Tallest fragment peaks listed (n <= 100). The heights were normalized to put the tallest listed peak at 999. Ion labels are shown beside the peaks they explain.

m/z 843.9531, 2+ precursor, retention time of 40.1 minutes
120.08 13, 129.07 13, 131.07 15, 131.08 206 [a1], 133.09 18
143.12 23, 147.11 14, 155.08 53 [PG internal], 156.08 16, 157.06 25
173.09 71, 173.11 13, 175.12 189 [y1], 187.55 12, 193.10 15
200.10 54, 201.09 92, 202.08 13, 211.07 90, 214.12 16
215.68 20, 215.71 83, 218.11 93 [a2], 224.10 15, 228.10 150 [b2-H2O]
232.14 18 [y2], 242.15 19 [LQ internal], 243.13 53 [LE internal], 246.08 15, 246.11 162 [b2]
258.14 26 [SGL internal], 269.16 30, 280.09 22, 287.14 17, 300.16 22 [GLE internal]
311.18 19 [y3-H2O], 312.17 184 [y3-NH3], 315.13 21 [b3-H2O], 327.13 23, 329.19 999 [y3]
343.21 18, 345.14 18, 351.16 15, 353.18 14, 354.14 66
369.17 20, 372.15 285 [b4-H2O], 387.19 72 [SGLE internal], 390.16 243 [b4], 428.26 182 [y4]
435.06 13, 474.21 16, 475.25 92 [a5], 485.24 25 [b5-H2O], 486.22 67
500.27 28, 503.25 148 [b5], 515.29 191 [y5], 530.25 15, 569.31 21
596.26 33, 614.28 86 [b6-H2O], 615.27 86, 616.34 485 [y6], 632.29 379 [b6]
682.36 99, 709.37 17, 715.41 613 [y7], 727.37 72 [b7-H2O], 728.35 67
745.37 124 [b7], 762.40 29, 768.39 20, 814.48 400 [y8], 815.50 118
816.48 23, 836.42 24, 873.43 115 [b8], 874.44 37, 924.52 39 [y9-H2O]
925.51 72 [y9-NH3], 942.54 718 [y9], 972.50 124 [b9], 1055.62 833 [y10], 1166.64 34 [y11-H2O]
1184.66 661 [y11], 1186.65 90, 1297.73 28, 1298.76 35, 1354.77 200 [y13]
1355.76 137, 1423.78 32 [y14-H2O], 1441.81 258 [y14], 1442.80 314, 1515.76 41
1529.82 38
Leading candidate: [Carbamidomethyl]-TSSGLELQVVTSVPGR (weak)

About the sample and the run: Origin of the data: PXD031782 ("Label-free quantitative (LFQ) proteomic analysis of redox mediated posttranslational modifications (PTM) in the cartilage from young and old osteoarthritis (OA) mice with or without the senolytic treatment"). The sample material stems from Mus musculus. Experimental condition: strain: C57BL/6; material: knee joint cartilage; health: osteoarthritis (anterior cruciate ligament transection). The peptides come from proteins digested with trypsin. Data were collected on Q Exactive HF.